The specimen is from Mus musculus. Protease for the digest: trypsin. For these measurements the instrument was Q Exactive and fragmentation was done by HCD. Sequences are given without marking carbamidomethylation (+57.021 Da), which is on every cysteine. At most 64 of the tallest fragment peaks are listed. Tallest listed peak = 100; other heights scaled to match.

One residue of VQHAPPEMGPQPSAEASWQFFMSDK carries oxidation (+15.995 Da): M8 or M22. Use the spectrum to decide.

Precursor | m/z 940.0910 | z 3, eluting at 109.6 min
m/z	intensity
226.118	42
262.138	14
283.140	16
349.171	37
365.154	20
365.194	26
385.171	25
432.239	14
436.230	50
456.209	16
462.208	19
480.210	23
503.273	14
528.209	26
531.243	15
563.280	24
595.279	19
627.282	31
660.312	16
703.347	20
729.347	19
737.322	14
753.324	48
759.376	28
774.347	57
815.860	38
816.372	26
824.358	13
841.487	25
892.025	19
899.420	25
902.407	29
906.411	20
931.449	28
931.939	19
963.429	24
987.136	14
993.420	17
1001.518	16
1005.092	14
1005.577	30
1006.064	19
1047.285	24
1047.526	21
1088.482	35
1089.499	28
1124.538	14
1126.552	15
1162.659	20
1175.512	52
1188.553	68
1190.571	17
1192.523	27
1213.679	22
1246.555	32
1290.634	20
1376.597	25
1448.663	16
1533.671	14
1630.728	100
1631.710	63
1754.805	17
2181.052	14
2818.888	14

M8 fits y6 at 774.347, b11 at 1188.553 and y14 at 1630.728; the alternative, M22, fails to. The answer is M8, corresponding to VQHAPPEM[+15.9949]GPQPSAEASWQFFMSDK.

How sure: 95%
Matched peaks:
226.118: int. PQ
262.138: y2
283.140: int. GPQ
349.171: y3
365.194: b3
385.171: int. PSAE
436.230: b4
456.209: int. PSAEA
462.208: y4-H2O
480.210: y4
528.209: int. PPEM[+15.9949]G
627.282: y5
759.376: b7
774.347: y6
815.860: y14(2+)
902.407: y7
906.411: b8
963.429: b9
1088.482: y8
1175.512: y9
1188.553: b11
1246.555: y10
1533.671: y13
1630.728: y14